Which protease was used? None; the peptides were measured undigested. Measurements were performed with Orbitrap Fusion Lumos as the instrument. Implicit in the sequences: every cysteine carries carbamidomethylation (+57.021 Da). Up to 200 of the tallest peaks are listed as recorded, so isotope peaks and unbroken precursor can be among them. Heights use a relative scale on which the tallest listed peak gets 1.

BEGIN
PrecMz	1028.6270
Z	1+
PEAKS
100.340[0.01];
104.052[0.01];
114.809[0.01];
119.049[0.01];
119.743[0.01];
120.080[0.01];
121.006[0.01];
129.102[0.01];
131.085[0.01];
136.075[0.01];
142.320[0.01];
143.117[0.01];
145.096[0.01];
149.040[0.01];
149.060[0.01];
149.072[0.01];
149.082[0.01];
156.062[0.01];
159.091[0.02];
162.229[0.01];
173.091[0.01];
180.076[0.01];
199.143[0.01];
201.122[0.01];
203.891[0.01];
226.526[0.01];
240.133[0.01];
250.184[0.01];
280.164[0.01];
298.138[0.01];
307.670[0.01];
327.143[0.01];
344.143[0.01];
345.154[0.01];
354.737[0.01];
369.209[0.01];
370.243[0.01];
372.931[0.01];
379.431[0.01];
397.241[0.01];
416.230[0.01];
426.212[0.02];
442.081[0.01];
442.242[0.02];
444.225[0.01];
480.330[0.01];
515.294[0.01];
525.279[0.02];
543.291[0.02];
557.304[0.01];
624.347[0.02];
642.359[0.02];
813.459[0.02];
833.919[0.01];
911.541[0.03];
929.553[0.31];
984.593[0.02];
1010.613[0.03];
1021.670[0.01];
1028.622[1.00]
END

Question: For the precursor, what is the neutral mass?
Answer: The value is 1027.620 Da, the product of (m/z − 1.00728) and 1.

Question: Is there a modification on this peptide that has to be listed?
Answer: No modification to report.

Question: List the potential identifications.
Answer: VVWGTVIRV (0.99)

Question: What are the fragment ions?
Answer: 159.091 imm W, 199.143 b2+, 201.122 int(TV), 327.143 int(WGT-H2O), 345.154 int(WGT), 442.242 b4+, 444.225 int(VWGT), 515.294 a5+, 525.279 b5-H2O+, 543.291 b5+, 624.347 b6-H2O+, 642.359 b6+, 813.459 y7-NH3+, 911.541 b8+, 929.553 y8+, 1010.613 p-H2O+, 1028.622 p+

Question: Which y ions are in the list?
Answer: y8.

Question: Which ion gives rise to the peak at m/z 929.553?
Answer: At m/z 929.553 the ion is y8+, which denotes the last 8 residues (VWGTVIRV), charge 1+.

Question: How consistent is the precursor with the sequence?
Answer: The calculated m/z equals 1028.6251; accordingly, the error equals +1.8 ppm.